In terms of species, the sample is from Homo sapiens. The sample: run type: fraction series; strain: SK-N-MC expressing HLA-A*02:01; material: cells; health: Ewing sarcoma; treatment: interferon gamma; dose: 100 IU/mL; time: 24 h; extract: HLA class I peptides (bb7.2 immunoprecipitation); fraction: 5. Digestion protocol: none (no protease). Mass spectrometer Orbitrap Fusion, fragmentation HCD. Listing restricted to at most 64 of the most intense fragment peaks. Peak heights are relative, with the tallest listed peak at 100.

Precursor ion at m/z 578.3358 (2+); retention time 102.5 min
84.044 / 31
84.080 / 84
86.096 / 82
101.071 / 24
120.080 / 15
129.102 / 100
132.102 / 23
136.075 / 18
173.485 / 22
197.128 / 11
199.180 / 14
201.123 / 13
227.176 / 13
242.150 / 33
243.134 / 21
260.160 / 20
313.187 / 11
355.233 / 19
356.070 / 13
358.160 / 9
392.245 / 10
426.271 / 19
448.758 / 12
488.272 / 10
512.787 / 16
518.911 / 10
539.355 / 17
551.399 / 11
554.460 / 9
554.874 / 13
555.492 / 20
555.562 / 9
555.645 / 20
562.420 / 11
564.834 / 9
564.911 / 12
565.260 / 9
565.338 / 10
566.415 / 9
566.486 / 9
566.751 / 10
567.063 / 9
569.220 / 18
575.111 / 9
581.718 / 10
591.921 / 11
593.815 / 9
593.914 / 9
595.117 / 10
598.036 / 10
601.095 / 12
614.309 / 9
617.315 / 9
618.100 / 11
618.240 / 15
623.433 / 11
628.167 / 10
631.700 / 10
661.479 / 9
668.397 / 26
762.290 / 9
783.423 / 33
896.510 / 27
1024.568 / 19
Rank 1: ILQALEDIQL (98%)
Modifications: none; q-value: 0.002; Source protein: Testis-specific Y-encoded-like protein 2 (TSPYL2, Q9H2G4); Position in protein: 215-224; Species: Homo sapiens; Measured neutral mass: 1154.657 Da; Order taken from the database: none
Fragment annotation: 84.044 [imm(E-H2O)], 86.096 [imm(L/I)], 101.071 [imm(Q)], 132.102 [y1], 199.180 [a2], 227.176 [b2], 242.150 [y2-H2O], 243.134 [y2-NH3], 260.160 [y2], 313.187 [int LQA], 355.233 [b3], 358.160 [int LED], 426.271 [b4], 488.272 [y4], 539.355 [b5], 617.315 [y5], 668.397 [b6], 783.423 [b7], 896.510 [b8], 1024.568 [b9]